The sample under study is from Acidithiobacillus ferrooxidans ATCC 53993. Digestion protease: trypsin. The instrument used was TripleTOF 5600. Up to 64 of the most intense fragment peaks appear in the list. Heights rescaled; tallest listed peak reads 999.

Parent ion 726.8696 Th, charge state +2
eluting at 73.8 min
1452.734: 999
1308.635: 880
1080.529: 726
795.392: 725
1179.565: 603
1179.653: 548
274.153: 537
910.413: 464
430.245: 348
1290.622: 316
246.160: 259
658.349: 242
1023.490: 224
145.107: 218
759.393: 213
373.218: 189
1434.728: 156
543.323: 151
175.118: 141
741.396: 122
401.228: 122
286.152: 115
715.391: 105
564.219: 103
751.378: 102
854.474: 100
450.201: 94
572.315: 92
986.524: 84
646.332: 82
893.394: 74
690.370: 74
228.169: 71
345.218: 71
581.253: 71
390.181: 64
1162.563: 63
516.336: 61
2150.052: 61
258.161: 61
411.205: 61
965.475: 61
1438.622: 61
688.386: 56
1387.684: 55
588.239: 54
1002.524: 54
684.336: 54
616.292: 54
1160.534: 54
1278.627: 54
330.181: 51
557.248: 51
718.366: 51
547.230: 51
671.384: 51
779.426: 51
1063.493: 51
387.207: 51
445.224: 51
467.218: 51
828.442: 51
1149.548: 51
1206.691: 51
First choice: (itraq4)-EVGIDTLNYER [near certain, 99%]
PTMs: an iTRAQ 4-plex tag on the N-terminus
Formula: C60[13C]3H101N16[15N]O22
Monoisotopic mass: 1451.7378 Da
Mass error: -9.1 ppm
Bonds covered: 9 of 10
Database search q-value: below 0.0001
Measured neutral mass: 1451.725 Da
Assignments:
- 145.107: tag ion
- 175.118: y1
- 246.160: a1
- 274.153: b1
- 286.152: y2-H2O
- 345.218: a2
- 373.218: b2
- 430.245: b3
- 450.201: y3-NH3
- 467.218: y3
- 543.323: b4
- 581.253: y4
- 658.349: b5
- 718.366: precursor-NH3(2+)
- 741.396: b6-H2O
- 759.393: b6
- 795.392: y6
- 854.474: b7-H2O
- 893.394: y7-NH3
- 910.413: y7
- 986.524: b8
- 1023.490: y8
- 1063.493: y9-NH3
- 1080.529: y9
- 1162.563: y10-NH3
- 1278.627: b10
- 1452.734: precursor